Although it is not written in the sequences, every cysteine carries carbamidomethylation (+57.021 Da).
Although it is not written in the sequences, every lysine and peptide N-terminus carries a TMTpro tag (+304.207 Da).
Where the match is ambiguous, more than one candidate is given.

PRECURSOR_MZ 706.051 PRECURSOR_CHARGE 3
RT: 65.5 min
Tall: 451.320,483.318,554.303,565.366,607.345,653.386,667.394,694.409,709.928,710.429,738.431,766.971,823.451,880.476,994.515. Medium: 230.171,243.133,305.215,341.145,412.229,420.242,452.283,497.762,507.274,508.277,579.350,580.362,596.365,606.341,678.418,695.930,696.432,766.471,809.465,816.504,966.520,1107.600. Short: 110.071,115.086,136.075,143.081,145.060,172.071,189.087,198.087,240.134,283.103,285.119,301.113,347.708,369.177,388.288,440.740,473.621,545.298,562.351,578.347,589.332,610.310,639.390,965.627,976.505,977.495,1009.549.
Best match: FLEEGNLEAAASEK
Conf.: confident
Alternatives: none in contention
Calculated mass: 2115.1345 Da
Explained intensity: 42%
Backbone bonds with an ion: 12 of 13
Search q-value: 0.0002
Species: Homo sapiens
Residues whose order the peaks leave open: E8-A9
Peak assignments:
994.515 → b6
694.409 → b3
667.394 → y3
451.320 → y1
565.366 → b2
880.476 → b5
738.431 → y4
823.451 → b4
452.283 → b1
580.362 → y2
809.465 → y5
1107.600 → b7
305.215 → cleaved tag
966.520 → a6
977.495 → b6-NH3
976.505 → b6-H2O
283.103 → EGN-H2O internal
301.113 → EGN internal
562.351 → y2-H2O
1009.549 → y7

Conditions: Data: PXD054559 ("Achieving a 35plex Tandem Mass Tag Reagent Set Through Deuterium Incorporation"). Taxon: Homo sapiens. Recorded for this sample: material: cells. Digestion: trypsin. Fragmentation used: HCD.